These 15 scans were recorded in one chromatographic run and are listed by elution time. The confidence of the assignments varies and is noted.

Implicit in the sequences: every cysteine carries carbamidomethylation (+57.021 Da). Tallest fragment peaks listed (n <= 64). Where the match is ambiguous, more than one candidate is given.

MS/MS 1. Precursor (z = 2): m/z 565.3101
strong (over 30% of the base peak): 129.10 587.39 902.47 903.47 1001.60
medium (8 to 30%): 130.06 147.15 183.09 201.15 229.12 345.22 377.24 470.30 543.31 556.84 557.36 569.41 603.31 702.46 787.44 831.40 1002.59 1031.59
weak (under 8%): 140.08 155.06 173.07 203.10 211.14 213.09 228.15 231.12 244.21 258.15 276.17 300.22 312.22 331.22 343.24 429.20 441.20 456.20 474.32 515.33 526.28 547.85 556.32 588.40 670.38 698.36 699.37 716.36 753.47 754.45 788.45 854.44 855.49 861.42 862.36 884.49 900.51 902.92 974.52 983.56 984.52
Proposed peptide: KVDAEPLTEK [99%]
Modifications: none
Backbone bonds with an ion: 8 of 9
Stretches of unproven order: P6-L7
Peak annotations: y_1-H2O 129.10, y_1 147.15, b_2-NH3 211.14, b_2 228.15, y_2-H2O 258.15, y_2 276.17, b_3 343.24, y_3 377.24, a_5 515.33, b_5-NH3 526.28, b_5 543.31, prec-H2O++ 556.32, y_5-H2O 569.41, y_5 587.39, y_5 13C 588.40, y_6-H2O 698.36, y_6 716.36, b_7 753.47, y_7 787.44, y_7 13C 788.45, b_8 854.44, b_8 13C 855.49, y_8-H2O 884.49, y_8 902.47, y_9 1001.60, y_9 13C 1002.59

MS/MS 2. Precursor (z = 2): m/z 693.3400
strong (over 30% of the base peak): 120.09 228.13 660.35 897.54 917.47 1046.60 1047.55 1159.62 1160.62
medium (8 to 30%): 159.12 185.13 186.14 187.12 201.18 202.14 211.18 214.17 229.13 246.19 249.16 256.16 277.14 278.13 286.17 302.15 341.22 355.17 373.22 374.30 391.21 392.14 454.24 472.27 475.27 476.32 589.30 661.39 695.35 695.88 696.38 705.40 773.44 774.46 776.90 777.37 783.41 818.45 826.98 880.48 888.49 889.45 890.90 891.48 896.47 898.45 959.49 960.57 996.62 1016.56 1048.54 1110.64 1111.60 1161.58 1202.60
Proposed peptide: FENVNSGYTGGIK [90%]
Modifications: none
Backbone bonds with an ion: 5 of 12
Stretches of unproven order: F1-E2, N5-S6, G7-Y8, T9-K13
Peak annotations: a_2 249.16, b_2 277.14, b_3-H2O 373.22, b_3 391.21, b_4-H2O 472.27, y_5 475.27, y_7 695.35, y_9 896.47

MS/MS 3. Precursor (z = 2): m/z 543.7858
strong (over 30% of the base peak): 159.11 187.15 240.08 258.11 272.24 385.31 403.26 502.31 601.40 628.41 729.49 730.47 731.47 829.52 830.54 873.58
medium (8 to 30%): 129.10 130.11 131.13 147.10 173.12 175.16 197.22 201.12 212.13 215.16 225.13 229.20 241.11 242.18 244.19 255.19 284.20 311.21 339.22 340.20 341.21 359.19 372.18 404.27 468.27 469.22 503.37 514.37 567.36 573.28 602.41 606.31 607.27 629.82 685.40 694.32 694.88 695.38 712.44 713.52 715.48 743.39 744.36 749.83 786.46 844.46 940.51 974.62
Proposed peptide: EQVEVVMPR [99%]
Modifications: none
Backbone bonds with an ion: 7 of 8
Stretches of unproven order: E1-Q2
Peak annotations: y_1 175.16, b_2-H2O 240.08, y_2-NH3 255.19, b_2 258.11, y_2 272.24, b_3-H2O 339.22, y_3-H2O 385.31, y_3 403.26, b_4-H2O 468.27, y_4 502.31, y_4 13C 503.37, b_5-H2O 567.36, y_5 601.40, y_5 13C 602.41, y_6-H2O 712.44, y_6 730.47, y_6 13C 731.47, y_7 829.52, y_7 13C 830.54, y_8-NH3 940.51

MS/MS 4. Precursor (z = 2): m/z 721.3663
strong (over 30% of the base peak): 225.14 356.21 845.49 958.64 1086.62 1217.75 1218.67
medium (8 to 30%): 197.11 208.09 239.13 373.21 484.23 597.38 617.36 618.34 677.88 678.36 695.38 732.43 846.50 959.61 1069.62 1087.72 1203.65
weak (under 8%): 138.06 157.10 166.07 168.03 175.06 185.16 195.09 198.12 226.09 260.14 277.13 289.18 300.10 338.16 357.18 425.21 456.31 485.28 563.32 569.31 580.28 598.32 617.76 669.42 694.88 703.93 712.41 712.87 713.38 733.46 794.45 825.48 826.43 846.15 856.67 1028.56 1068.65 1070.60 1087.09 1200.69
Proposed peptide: SHMQILDNTINR [99%]
Modifications: none
Backbone bonds with an ion: 9 of 11
Stretches of unproven order: N8-I10
Peak annotations: y_1-H2O 157.10, y_1 175.06, a_2 197.11, b_2-NH3 208.09, b_2 225.14, y_2 289.18, b_3-H2O 338.16, b_3 356.21, b_3 13C 357.18, a_4 456.31, b_4 484.23, a_5 569.31, b_5-NH3 580.28, b_5 597.38, b_5 13C 598.32, y_5 617.36, y_11++ 677.88, prec-H2O++ 712.41, y_6 732.43, y_6 13C 733.46, b_7 825.48, y_7 845.49, y_8 958.64, y_8 13C 959.61, y_9-H2O 1068.65, y_9-NH3 1069.62, y_9-NH3 13C 1070.60, y_9 1086.62, y_10-NH3 1200.69, y_10 1217.75, y_10 13C 1218.67

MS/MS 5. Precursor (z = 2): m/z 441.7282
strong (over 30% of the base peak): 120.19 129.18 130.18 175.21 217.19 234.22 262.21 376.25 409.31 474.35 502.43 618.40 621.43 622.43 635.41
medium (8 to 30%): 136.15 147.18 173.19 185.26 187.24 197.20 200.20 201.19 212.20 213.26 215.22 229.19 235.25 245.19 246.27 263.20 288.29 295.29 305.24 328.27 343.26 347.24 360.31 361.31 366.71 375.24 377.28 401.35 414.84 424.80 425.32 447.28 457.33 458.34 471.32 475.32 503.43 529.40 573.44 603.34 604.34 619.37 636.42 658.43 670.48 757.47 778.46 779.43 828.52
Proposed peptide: NFFNNVK [99%]
Modifications: none
Backbone bonds with an ion: 5 of 6
Stretches of unproven order: N1-F2
Peak annotations: imm. F 120.19, y_1-H2O 129.18, y_1 147.18, y_2-NH3 229.19, a_2 234.22, b_2-NH3 245.19, y_2 246.27, b_2 262.21, y_3-NH3 343.26, y_3 360.31, b_3 409.31, y_4-NH3 457.33, y_4 474.35, y_4 13C 475.32, y_5-NH3 604.34, y_5 621.43, y_5 13C 622.43

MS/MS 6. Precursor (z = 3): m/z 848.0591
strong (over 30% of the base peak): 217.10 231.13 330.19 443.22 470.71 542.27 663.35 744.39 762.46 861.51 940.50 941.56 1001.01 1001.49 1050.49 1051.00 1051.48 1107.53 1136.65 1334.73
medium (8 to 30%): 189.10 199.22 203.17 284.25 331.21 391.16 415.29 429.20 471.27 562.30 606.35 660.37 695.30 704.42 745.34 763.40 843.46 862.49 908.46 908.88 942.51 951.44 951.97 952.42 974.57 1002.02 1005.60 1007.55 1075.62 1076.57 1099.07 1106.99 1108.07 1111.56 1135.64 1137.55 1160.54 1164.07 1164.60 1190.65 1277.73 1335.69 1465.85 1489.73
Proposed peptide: SELIVVSGHYDCAGNPVSDEEHK [99%]
Modifications: only the fixed ones
Backbone bonds with an ion: 10 of 22
Stretches of unproven order: S1-E2, S7-A13, G14-N15, S18-D19, H22-K23
Peak annotations: a_2 189.10, b_2 217.10, y_2 284.25, b_3 330.19, a_4 415.29, b_4 443.22, y_8++ 470.71, y_4 542.27, y_6 744.39, y_6 13C 745.34, y_7 843.46, y_8 940.50, y_8 13C 941.56, y_17++ 951.44, y_18++ or b_19++ 1001.01, y_19++ 1050.49, y_20++ 1106.99, y_10 1111.56

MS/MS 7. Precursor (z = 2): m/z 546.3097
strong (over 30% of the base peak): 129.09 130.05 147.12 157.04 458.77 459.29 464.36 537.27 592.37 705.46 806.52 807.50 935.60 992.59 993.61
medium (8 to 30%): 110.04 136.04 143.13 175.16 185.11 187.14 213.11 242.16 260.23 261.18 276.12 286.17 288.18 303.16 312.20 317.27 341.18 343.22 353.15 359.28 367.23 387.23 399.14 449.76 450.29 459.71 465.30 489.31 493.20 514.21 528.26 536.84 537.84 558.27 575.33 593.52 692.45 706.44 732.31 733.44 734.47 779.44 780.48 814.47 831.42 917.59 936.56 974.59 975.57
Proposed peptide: VGETLQFGLK [99%]
Modifications: none
Backbone bonds with an ion: 9 of 9
Stretches of unproven order: none
Peak annotations: a_2 129.09, y_1 147.12, b_2 157.04, y_2-H2O 242.16, y_2 260.23, b_3 286.17, y_3 317.27, a_4 359.28, b_4 387.23, y_4 464.36, y_4 13C 465.30, prec-H2O++ 537.27, y_5-NH3 575.33, y_5 592.37, y_5 13C 593.52, y_6 705.46, y_6 13C 706.44, y_7 806.52, y_7 13C 807.50, b_8-H2O 814.47, y_8-H2O or a_9 917.59, y_8 935.60, y_8 13C 936.56, y_9-H2O 974.59, y_9 992.59, y_9 13C 993.61

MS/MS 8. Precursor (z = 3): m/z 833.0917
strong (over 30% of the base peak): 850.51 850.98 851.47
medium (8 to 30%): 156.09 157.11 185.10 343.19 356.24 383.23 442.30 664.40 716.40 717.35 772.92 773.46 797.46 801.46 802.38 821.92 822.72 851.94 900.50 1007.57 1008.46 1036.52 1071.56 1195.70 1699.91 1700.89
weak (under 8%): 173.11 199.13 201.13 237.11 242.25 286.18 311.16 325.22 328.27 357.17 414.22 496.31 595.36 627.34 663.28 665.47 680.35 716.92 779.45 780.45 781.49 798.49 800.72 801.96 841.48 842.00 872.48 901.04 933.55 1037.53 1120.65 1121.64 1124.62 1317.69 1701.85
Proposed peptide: LAQVALSNGGSDLVGTAFSEEIYR [60%]
Peak annotations: b_2 185.10, b_14++ 663.28, b_8 797.46, b_8 13C 798.49, y_16-H2O++ 842.00, y_16++ 850.98, b_22-H2O++ 1071.56

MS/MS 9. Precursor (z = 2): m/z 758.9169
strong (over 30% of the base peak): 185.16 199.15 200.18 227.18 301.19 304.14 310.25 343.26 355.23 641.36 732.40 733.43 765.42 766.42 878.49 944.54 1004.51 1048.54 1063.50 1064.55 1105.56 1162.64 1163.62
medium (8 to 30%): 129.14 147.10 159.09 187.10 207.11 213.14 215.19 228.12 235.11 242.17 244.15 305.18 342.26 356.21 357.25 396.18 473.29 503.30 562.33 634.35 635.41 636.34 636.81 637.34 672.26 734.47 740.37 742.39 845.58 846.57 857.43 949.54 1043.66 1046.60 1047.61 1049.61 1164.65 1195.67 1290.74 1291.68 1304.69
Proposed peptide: IIQVNAIMMEQVK [99%]
Modifications: none
Backbone bonds with an ion: 9 of 12
Stretches of unproven order: E10-V12
Peak annotations: y_1-H2O 129.14, y_1 147.10, a_2 199.15, b_2 227.18, b_3 355.23, y_3-NH3 357.25, y_4 503.30, y_5 634.35, y_6 765.42, y_6 13C 766.42, y_7 878.49, y_8 949.54, y_9-NH3 1046.60, y_9 1063.50, y_9 13C 1064.55, y_10 1162.64, y_10 13C 1163.62, y_11 1290.74, y_11 13C 1291.68

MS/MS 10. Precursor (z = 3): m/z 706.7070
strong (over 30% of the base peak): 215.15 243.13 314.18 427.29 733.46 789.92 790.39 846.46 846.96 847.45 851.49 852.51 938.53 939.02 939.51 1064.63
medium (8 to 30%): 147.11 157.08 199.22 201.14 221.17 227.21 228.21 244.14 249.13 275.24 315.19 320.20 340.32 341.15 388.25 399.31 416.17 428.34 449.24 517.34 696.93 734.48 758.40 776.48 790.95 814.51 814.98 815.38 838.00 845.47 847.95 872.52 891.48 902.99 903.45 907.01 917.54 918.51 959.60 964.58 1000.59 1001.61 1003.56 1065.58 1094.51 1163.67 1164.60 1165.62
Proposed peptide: IEAILGENDVM(+15.99)AISEELKK [99%]
Modifications: oxidation on M11
Backbone bonds with an ion: 13 of 18
Stretches of unproven order: I1-E2, G6-E7, N8-D9, A12-I13, S14-E15
Peak annotations: y_1 147.11, a_2 215.15, b_2 243.13, y_2 275.24, b_3 314.18, y_3 388.25, a_4 399.31, b_4 427.29, b_4 13C 428.34, y_4 517.34, y_12++ 696.93, y_6 733.46, y_6 13C 734.48, y_14++ 789.92, y_7 or y_15++ 846.46, y_16++ 903.45, y_8 917.54, y_8 13C 918.51, y_17++ 938.53, y_9 1064.63, y_9 13C 1065.58, y_10 1163.67

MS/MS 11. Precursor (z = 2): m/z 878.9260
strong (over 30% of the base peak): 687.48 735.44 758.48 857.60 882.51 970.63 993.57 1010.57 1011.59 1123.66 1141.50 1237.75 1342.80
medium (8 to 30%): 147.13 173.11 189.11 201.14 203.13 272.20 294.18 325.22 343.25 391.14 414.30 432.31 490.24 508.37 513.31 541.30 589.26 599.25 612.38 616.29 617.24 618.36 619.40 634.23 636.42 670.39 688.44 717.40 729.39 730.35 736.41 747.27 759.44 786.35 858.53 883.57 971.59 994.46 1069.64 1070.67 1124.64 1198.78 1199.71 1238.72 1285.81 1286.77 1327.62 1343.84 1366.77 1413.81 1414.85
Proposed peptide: TSSDENIQFVQDVFK [99%]
Modifications: none
Backbone bonds with an ion: 11 of 14
Stretches of unproven order: T1-S2, S3-D4, D12-V13
Peak annotations: y_1 147.13, b_2 189.11, y_2 294.18, b_4 391.14, y_4 508.37, b_6-H2O 616.29, b_6-NH3 617.24, b_6 634.23, y_5 636.42, y_6-H2O 717.40, b_7-H2O 729.39, b_7-NH3 730.35, y_6 735.44, y_6 13C 736.41, b_7 747.27, y_7 882.51, y_7 13C 883.57, y_8-NH3 993.57, y_8-NH3 13C 994.46, y_8 1010.57, y_8 13C 1011.59, y_9 1123.66, y_9 13C 1124.64, y_10 1237.75, y_10 13C 1238.72, y_11 1366.77

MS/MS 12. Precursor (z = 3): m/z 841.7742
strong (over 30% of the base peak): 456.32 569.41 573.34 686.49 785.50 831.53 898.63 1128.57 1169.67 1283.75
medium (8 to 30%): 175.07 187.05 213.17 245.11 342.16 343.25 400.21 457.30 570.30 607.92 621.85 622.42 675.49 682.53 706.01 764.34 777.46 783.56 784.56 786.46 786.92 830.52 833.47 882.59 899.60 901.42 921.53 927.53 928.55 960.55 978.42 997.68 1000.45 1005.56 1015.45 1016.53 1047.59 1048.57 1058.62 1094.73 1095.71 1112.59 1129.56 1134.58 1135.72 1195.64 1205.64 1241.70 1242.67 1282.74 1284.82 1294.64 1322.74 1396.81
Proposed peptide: KETKPEDVPAFFSSEGVLTSLGGK [90%]
Modifications: none
Backbone bonds with an ion: 7 of 23
Stretches of unproven order: K1-V8, P9-F11, G16-V17, L18-K24
Peak annotations: y_2-NH3 187.05, b_3-NH3 342.16, b_11++ 621.85, y_7 675.49, b_12-H2O++ 686.49, y_9 831.53, b_8 927.53, y_10 960.55, y_11 1047.59, y_12 1134.58, y_12 13C 1135.72, b_11 1242.67

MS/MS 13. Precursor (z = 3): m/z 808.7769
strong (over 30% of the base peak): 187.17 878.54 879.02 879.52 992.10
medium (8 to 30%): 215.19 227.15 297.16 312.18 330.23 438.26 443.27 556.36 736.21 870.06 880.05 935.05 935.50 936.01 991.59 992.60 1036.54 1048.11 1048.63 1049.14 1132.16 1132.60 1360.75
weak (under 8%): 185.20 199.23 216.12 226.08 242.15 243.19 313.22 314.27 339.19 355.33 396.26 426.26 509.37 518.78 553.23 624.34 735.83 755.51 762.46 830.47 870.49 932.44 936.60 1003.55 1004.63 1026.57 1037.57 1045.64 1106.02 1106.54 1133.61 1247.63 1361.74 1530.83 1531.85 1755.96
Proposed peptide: NSQIIIPQAVLDELQSQASNKK [90%]
Modifications: none
Backbone bonds with an ion: 10 of 21
Stretches of unproven order: N1-Q3, P7-Q8, A9-V10, L14-Q15, S16-K22
Peak annotations: b_3-H2O 312.18, b_3 330.23, b_4-NH3 426.26, b_4 443.27, b_5 556.36, y_11++ 624.34, y_7 762.46, y_16++ 878.54, y_17++ 935.50, y_18++ 991.59, y_9 1003.55, y_19++ 1048.11, y_10 1132.60, y_10 13C 1133.61, y_11 1247.63, y_12 1360.75, y_12 13C 1361.74, y_14 1530.83, y_16 1755.96

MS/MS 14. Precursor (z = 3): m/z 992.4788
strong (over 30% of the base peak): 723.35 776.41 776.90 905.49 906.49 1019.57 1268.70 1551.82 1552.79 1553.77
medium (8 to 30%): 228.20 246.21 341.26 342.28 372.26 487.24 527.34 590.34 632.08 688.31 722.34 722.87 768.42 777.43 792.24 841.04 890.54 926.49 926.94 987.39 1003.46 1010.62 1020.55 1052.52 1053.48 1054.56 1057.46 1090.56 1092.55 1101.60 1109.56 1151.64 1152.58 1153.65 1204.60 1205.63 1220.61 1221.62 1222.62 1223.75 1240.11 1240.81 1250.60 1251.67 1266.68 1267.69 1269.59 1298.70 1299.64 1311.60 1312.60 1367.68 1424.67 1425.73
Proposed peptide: KNSMSDEIFVCIPSYNAESTIEEAIK [90%]
Modifications: only the fixed ones
Backbone bonds with an ion: 11 of 25
Stretches of unproven order: K1-E7, P13-S14, S19-K26
Peak annotations: y_14++ 776.41, b_7 792.24, y_8 890.54, b_8 905.49, y_9 1019.57, y_9 13C 1020.55, b_9 1052.52, y_10 1090.56, y_19++ 1092.55, b_10 1151.64, y_11 1204.60, y_11 13C 1205.63, b_11 1311.60, y_12 1367.68, b_12 1424.67, b_12 13C 1425.73, y_14 1551.82, y_14 13C 1552.79

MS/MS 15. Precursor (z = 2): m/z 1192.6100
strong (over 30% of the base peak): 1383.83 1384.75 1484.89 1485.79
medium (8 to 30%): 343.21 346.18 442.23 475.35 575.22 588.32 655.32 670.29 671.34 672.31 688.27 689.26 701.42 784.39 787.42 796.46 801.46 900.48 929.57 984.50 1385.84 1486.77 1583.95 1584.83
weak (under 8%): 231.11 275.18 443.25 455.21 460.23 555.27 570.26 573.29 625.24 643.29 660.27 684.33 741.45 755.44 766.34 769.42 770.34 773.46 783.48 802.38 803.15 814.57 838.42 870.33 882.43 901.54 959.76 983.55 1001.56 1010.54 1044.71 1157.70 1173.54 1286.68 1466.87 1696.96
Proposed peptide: IDTENDLVTPEIDDLLLEAQK [99%]
Modifications: none
Backbone bonds with an ion: 15 of 20
Stretches of unproven order: I1-N5, Q20-K21
Peak annotations: y_2 275.18, y_3 346.18, b_4-NH3 442.23, b_4-NH3 13C 443.25, y_4 475.35, b_5-H2O 555.27, b_5 573.29, y_5 588.32, a_6 660.27, b_6-H2O 670.29, b_6 688.27, b_6 13C 689.26, y_6 701.42, a_7 773.46, b_7-H2O 783.48, b_7-NH3 784.39, b_7 801.46, b_7 13C 802.38, y_7 814.57, b_8-H2O 882.43, b_8 900.48, b_8 13C 901.54, y_8 929.57, b_9-H2O 983.55, b_9-NH3 984.50, b_9 1001.56, y_9 1044.71, y_10 1157.70, y_11 1286.68, y_12 1383.83, y_12 13C 1384.75, y_13-H2O 1466.87, y_13 1484.89, y_13 13C 1485.79, y_14 1583.95, y_14 13C 1584.83, y_15 1696.96

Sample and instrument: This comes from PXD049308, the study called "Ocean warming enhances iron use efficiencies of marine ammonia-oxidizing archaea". The sample comes from Nitrosopumilus maritimus SCM1. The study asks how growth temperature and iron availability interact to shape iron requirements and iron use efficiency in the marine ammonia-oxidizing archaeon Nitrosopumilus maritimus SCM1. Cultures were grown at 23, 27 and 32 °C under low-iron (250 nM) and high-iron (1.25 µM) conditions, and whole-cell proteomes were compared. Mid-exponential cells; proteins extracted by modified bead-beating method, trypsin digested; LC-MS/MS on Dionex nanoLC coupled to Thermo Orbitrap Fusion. Cleavage enzyme: trypsin. Spectra were acquired on Orbitrap Fusion. Fragment tolerance: 0.5 m/z.